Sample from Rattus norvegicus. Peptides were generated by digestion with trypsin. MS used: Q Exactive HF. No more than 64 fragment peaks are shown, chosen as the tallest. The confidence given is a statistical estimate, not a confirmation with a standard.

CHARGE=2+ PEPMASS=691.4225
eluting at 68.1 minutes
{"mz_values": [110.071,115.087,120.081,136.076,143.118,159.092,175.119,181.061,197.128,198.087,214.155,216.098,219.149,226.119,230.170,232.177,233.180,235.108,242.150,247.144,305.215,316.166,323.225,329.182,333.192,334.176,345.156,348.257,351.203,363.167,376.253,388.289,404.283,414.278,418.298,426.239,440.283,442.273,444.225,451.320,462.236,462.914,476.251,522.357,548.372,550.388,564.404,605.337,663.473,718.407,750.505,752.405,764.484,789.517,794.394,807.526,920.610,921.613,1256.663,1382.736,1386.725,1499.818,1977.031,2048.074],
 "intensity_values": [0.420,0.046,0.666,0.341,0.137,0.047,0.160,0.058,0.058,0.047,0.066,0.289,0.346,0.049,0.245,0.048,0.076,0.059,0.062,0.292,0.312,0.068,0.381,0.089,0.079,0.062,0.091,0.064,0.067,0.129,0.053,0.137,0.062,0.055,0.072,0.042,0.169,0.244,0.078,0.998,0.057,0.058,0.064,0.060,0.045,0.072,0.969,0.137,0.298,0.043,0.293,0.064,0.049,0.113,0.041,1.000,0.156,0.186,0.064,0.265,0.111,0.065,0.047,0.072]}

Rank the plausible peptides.
* VFSQLGSVLK[+304.2071] (prob. 0.99)

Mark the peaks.
451.320,y1
564.404,y2
663.473,y3
750.505,y4
807.526,y5
920.610,y6
247.144,b2
334.176,b3
462.236,b4
789.517,y5-18
316.166,b3-18
444.225,b4-18
219.149,a2
198.087,int. SQ-18
214.155,int. QL-28
216.098,int. SQ
235.108,int. FS
242.150,int. QL
329.182,int. SQL
345.156,int. FSQ-18
363.167,int. FSQ
476.251,int. FSQL
120.081,imm(F)
305.215,cleaved tag

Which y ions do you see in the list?
y1, y2, y3, y4, y5 and y6.

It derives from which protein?
Protein arginine methyltransferase NDUFAF7, mitochondrial (Ndufaf7, Q5XI79), residues 132 to 141 (other genes whose proteins hold it: 1).

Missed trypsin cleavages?
It has none.

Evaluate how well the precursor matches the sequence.
The error is +0.2 ppm, given a calculated m/z of 691.4223.